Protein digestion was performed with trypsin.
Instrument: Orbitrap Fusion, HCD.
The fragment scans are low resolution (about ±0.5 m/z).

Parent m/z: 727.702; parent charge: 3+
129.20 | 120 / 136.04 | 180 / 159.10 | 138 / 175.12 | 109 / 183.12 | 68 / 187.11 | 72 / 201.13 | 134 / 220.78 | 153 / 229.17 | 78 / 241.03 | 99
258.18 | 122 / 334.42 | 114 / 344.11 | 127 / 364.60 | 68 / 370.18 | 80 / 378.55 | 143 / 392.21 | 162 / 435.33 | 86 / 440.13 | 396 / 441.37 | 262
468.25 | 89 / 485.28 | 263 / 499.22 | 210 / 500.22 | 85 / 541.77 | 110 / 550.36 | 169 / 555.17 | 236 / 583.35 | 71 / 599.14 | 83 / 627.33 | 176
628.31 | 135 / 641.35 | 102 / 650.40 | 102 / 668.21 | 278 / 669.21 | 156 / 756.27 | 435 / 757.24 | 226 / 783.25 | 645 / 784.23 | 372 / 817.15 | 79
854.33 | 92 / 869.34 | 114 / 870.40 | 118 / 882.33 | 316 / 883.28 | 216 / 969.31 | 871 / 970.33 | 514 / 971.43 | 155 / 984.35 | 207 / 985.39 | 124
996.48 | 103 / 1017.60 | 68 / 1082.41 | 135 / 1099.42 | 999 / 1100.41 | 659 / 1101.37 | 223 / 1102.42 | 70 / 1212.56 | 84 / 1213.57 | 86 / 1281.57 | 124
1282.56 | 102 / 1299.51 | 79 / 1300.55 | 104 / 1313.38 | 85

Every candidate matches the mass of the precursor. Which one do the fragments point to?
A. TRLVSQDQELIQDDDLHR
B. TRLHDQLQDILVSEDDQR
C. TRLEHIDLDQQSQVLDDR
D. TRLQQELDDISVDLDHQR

TRLQQELDDISVDLDHQR, choice D. Matching the b and y ions to the spectrum gives 4 for A, 4 for B, 5 for C and 29 for D.

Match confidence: 0.99
Marked peaks: 175.12 y1; 220.78 y3^2; 241.03 b2-NH3; 258.18 b2; 378.55 b6^2; 392.21 y6^2; 435.33 b7^2; 440.13 y3; 485.28 y8^2; 499.22 b4; 500.22 b4 M+1; 550.36 b9^2; 555.17 y4; 599.14 y10^2; 627.33 b5; 641.35 b11-H2O^2; 650.40 b11^2; 668.21 y5; 669.21 y5 M+1; 756.27 b6; 783.25 y6; 784.23 y6 M+1; 869.34 b7; 882.33 y7; 883.28 y7 M+1; 969.31 y8; 970.33 y8 M+1; 984.35 b8; 985.39 b8 M+1; 1082.41 y9; 1099.42 b9; 1100.41 b9 M+1; 1212.56 b10; 1281.57 b11-H2O; 1282.56 b11-H2O M+1; 1299.51 b11